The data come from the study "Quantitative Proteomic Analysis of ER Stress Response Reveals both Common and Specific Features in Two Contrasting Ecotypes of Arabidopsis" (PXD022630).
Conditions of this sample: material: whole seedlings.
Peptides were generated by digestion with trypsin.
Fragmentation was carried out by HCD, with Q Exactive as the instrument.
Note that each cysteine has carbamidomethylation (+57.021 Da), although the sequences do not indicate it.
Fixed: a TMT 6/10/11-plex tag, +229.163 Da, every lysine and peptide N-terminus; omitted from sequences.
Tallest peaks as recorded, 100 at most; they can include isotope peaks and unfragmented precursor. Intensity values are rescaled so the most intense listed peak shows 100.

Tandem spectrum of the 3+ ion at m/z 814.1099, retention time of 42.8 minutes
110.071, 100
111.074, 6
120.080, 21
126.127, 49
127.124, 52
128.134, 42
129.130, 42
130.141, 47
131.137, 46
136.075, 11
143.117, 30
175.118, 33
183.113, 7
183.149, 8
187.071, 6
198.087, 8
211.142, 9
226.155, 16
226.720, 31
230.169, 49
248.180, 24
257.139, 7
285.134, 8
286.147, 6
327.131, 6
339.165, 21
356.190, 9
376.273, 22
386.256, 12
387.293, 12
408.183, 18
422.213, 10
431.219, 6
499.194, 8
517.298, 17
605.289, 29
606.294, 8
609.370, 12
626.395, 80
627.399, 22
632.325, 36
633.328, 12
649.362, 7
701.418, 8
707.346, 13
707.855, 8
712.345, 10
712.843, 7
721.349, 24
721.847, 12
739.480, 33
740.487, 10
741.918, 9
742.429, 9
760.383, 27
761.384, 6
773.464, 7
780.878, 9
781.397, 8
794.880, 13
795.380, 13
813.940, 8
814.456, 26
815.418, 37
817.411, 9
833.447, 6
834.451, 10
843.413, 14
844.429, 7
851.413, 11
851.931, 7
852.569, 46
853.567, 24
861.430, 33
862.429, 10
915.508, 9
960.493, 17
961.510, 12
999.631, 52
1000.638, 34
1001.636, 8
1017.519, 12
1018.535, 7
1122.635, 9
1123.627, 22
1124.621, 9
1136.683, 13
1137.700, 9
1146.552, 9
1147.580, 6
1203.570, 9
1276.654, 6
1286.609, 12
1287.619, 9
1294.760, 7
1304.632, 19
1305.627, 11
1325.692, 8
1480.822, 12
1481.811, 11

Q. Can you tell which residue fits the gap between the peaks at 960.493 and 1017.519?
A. The distance between the peaks is 57.026, which fits the residue mass of glycine (G), 57.021.

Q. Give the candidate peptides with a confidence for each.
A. GVMDQTVGEGTHFLIPILQR - high, 99%

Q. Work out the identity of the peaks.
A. 110.071 (Imm-H), 626.395 (y5), 999.631 (y8), 127.124 (reporter), 126.127 (reporter), 230.169 (tag ion), 130.141 (reporter), 131.137 (reporter), 852.569 (y7), 128.134 (reporter), 129.130 (reporter), 632.325 (b4), 1000.638 (y8 13C), 861.430 (b6), 175.118 (y1), 739.480 (y6), 760.383 (b5), 853.567 (y7 13C), 721.349 (b12++), 627.399 (y5 13C), 120.080 (Imm-F), 1304.632 (b11), 517.298 (b3), 960.493 (b7), 843.413 (b6-H2O), 795.380 (b13++ 13C), 794.880 (b13++), 1136.683 (y9), 1480.822 (y13), 1286.609 (b11-H2O), 721.847 (b12++ 13C), 633.328 (b4 13C), 961.510 (b7 13C), 609.370 (y5-NH3), 386.256 (b2), 1017.519 (b8), 1305.627 (b11 13C), 1481.811 (y13 13C), 712.345 (b12-H2O++), 740.487 (y6 13C), 862.429 (b6 13C), 211.142 (internal IP), 1287.619 (b11-H2O 13C), 1146.552 (b9), 1137.700 (y9 13C), 183.149 (internal IP-CO), 1001.636 (y8 13C2), 285.134 (internal HF), 844.429 (b6-H2O 13C), 1018.535 (b8 13C), 1294.760 (y11), 712.843 (b12-H2O++ 13C), 257.139 (internal HF-CO), 833.447 (a6), 187.071 (internal GE), 111.074 (Imm-H 13C), 761.384 (b5 13C), 286.147 (y2-NH3)